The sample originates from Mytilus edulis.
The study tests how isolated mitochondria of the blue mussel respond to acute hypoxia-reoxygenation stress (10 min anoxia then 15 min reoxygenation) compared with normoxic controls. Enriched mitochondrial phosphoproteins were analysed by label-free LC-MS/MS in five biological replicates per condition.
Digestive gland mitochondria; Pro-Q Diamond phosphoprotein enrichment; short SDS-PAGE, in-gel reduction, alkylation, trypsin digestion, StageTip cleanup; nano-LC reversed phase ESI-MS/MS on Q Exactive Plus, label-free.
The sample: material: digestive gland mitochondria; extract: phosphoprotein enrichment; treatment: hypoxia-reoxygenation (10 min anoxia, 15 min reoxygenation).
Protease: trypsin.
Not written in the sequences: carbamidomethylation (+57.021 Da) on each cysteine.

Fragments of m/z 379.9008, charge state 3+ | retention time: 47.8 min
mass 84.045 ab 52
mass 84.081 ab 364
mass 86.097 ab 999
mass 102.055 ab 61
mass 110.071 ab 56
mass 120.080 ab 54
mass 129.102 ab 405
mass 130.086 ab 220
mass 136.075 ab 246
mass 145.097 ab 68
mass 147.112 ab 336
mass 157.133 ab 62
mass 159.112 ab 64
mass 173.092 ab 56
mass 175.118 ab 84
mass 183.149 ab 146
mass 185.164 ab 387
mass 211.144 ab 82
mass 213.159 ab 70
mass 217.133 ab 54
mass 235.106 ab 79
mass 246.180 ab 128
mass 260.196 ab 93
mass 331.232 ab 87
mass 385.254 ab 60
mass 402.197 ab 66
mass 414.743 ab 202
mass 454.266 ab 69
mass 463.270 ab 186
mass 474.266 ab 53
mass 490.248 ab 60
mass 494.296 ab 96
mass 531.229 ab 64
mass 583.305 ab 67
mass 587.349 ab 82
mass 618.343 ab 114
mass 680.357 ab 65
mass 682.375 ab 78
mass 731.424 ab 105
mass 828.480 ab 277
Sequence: VLPPLKDEVK (prob. 99%)
Modifications: none; Calculated monoisotopic mass: 1136.6805 Da; Error: +0.1 ppm; Share of listed intensity explained: 76%; Bonds covered: 7 of 9; Protein: Synembryn-A (MEDL_45768, A0A8S3TNJ0); Protein's organism: Mytilus edulis
Ions assigned:
  84.045 Imm-E-H2O
  84.081 Imm-K-NH3
  86.097 Imm-L/I
  102.055 Imm-E
  129.102 y1-H2O
  130.086 y1-NH3
  147.112 y1
  183.149 internal LP-CO
  185.164 a2
  211.144 internal LP
  213.159 b2
  246.180 y2
  414.743 y7²⁺
  454.266 y8-H2O²⁺
  463.270 y8²⁺
  490.248 y4
  583.305 internal PLKDE
  618.343 y5
  680.357 internal PPLKDE
  682.375 internal PLKDEV
  731.424 y6
  828.480 y7